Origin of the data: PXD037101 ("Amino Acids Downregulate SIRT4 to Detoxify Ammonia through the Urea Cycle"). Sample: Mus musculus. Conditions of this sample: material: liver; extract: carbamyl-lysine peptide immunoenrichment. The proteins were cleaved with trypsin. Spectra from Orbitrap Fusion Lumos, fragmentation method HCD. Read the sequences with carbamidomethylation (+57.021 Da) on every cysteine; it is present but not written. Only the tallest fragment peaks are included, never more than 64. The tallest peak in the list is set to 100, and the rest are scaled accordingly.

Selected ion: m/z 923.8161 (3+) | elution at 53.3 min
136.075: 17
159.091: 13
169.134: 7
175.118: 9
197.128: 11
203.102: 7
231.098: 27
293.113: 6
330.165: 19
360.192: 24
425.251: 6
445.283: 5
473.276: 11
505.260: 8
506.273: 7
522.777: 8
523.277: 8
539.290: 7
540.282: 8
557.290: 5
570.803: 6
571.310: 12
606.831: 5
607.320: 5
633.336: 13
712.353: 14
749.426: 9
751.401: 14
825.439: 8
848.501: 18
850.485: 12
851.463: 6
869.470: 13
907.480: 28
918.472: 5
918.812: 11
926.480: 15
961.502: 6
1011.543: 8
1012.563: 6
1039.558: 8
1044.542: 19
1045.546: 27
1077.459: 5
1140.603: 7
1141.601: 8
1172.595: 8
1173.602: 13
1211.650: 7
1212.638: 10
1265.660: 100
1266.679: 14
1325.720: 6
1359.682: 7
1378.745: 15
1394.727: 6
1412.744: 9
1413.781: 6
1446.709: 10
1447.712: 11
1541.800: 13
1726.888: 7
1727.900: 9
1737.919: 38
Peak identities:
175.118 → y1 +R
505.260 → y5
751.401 → y7 +FV
907.480 → y9 +GV
1044.542 → y10 +H
522.777 → y10(2+)
1172.595 → y11 +Q
539.290 → b5
749.426 → b7 +PL
848.501 → b8 +V
1011.543 → b9 +Y
1140.603 → b10 +E
570.803 → b10(2+)
1211.650 → b11 +A
1394.727 → b13-NH3
473.276 → internal PLVY
136.075 → imm(Y)
159.091 → imm(W)
523.277 → y10(2+)+i
1141.601 → b10+i
Best hit: RPEGVPLVYEALSWQHGVFVGAAMR
Reliability: 99%
Mods: none; Monoisotopic mass: 2768.4221 Da; Mass error: +1.6 ppm; Share of listed intensity explained: 28%; Organism: Mus musculus; Stretches of unproven order: R1-V5, P6-L7, L12-W14, G17-V18, F19-V20, G21-M24